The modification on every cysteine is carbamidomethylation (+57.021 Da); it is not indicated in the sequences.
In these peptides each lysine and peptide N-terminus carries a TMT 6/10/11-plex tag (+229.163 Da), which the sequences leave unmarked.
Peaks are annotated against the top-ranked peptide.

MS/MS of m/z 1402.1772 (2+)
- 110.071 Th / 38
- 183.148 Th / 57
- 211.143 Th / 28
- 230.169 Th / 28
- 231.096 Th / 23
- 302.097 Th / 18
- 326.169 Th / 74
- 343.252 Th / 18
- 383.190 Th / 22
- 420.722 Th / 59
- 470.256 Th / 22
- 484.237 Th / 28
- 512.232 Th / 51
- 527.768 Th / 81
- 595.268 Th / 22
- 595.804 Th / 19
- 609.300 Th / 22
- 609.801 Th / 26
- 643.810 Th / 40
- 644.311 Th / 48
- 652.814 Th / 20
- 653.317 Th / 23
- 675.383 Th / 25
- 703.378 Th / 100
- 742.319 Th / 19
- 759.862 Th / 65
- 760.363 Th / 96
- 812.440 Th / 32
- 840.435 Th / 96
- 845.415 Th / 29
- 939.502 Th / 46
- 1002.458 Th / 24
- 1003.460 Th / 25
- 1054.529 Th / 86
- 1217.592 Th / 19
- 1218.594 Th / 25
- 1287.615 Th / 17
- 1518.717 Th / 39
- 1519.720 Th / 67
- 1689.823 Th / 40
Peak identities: 1002.46 is y9 | 343.25 is b1 | 703.38 is b5 | 840.44 is b6 | 939.50 is b7 | 1054.53 is b8 | 1217.59 is b9 | 1518.72 is b12 | 759.86 is b12++ | 675.38 is a5 | 812.44 is a6 | 302.10 is int(DGE) | 326.17 is int(PLD) | 383.19 is int(PLDG) | 512.23 is int(PLDGE) | 110.07 is imm. H | 230.17 is cleaved tag | 760.36 is b12++ iso1 | 1003.46 is y9 iso1 | 1218.59 is b9 iso1 | 1519.72 is b12 iso1
Best candidate: LSSGEHVDYSVDIGIPLDGETEEL
Reliability: fairly confident, 90%
Elemental formula: C119[13C]4H192N27[15N]O46
Calculated monoisotopic mass: 2802.3650 Da
Matched intensity: 62%
Cleavages seen: 8 of 23
Termini: one end was not made by the enzyme
Order not fixed by the main ion series: S2-E5, S10-D12, I13-I15, P16-L24

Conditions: They suggest casein labelled with tandem mass tags (TMT) and measured in four runs, possibly as a method or standard test. The peptides result from digestion with trypsin. MS/MS fragmentation: HCD.